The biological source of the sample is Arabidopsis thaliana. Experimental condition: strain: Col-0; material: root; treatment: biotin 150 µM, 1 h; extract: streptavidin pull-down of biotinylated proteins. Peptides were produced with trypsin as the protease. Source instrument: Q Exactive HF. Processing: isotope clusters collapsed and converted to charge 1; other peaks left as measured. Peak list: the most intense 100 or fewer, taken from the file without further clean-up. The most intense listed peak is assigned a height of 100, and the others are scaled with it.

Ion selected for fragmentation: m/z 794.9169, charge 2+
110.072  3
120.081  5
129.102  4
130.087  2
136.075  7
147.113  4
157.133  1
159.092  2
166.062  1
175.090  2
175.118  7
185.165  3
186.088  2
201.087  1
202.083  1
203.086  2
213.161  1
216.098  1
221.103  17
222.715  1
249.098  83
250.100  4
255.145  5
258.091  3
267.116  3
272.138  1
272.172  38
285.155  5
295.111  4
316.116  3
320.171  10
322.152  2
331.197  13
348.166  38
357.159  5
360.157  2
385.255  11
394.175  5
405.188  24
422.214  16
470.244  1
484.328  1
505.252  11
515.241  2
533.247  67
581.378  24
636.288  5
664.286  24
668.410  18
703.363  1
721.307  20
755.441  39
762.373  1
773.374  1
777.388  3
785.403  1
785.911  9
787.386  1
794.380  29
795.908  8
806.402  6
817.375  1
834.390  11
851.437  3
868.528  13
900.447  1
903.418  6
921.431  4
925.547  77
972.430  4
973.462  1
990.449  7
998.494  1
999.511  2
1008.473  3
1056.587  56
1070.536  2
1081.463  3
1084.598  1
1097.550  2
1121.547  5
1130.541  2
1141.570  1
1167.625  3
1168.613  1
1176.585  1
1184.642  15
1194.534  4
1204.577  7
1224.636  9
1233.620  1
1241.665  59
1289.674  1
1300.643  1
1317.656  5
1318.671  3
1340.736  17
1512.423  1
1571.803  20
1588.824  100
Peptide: (-17.03)-QHVGQMGLSSPVLPR [99%]
Modifications: cyclisation to pyroglutamate on the N-terminus
Elemental formula: C69H113N21O20S
Precursor mass error: +0.1 ppm
Residues the ladder does not order: Q1-H2
Labelled peaks:
110.072 immonium H
175.118 y1
185.165 int(VL-28)
186.088 int(GQ)
213.161 int(VL)
221.103 a2
249.098 b2
250.100 b2+i
255.145 y2-17
272.172 y2
285.155 int(VGQ)
320.171 a3
348.166 b3
385.255 y3
405.188 b4
422.214 int(HVGQ)
484.328 y4
505.252 a5
515.241 b5-18
533.247 b5
581.378 y5
636.288 a6
664.286 b6
668.410 y6
721.307 b7
755.441 y7
785.911 precursor-18^2
806.402 a8
834.390 b8
868.528 y8
903.418 b9-18
921.431 b9
925.547 y9
990.449 b10-18
1056.587 y10
1167.625 y11-17
1176.585 a12
1184.642 y11
1204.577 b12
1224.636 y12-17
1241.665 y12
1289.674 a13
1300.643 b13-17
1317.656 b13
1340.736 y13
1588.824 precursor